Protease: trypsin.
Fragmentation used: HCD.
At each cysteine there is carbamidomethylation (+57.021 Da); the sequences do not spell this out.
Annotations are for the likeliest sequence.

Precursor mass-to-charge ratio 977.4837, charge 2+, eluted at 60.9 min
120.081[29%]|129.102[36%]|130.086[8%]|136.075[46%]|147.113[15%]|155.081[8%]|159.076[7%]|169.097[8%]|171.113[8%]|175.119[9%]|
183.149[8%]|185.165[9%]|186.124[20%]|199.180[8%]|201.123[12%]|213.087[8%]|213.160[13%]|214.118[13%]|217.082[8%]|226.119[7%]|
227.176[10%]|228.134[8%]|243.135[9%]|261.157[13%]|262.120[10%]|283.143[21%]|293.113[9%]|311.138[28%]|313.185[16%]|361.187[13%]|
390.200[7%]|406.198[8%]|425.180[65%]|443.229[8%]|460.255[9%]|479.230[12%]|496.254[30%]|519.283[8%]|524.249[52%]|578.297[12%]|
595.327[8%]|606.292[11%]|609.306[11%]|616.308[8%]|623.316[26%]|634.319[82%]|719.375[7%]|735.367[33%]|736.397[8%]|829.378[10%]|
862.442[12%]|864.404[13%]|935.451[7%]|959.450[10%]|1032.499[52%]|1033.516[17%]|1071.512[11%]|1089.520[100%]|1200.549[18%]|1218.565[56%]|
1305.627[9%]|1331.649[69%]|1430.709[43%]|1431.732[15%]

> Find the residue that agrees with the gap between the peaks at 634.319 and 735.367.
The interval measures 101.048 and matches threonine (T), residue mass 101.048.

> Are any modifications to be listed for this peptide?
No, nothing to report.

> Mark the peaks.
147.113 [y1] | 261.157 [y3] | 390.200 [y4] | 634.319 [y6] | 735.367 [y7] | 864.404 [y8] | 935.451 [y9] | 1032.499 [y10] | 1089.520 [y11] | 1218.565 [y12] | 1331.649 [y13] | 1430.709 [y14] | 311.138 [b2] | 425.180 [b3] | 524.249 [b4] | 623.316 [b5] | 736.397 [b6] | 129.102 [y1-H2O] | 130.086 [y1-NH3] | 186.124 [y2-H2O] | 616.308 [y6-H2O] | 1071.512 [y11-H2O] | 1200.549 [y12-H2O] | 606.292 [b5-NH3] | 719.375 [b6-NH3] | 283.143 [a2] | 496.254 [a4] | 595.327 [a5] | 155.081 [int. GP] | 169.097 [int. PA] | 185.165 [int. VI-CO] | 213.160 [int. VI] | 214.118 [int. NV] | 226.119 [int. GPA] | 243.135 [int. IE] | 262.120 [int. FN] | 313.185 [int. NVV] | 361.187 [int. FNV] | 460.255 [int. FNVV] | 120.081 [imm. F] | 136.075 [imm. Y]

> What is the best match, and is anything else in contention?
YFNVVIEGPAETPFEGGK
Est. probability: 99%

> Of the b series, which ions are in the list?
b2, b3, b4, b5 and b6.

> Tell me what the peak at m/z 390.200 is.
At m/z 390.200 the ion is y4, which denotes the last 4 residues (EGGK), charge 1+.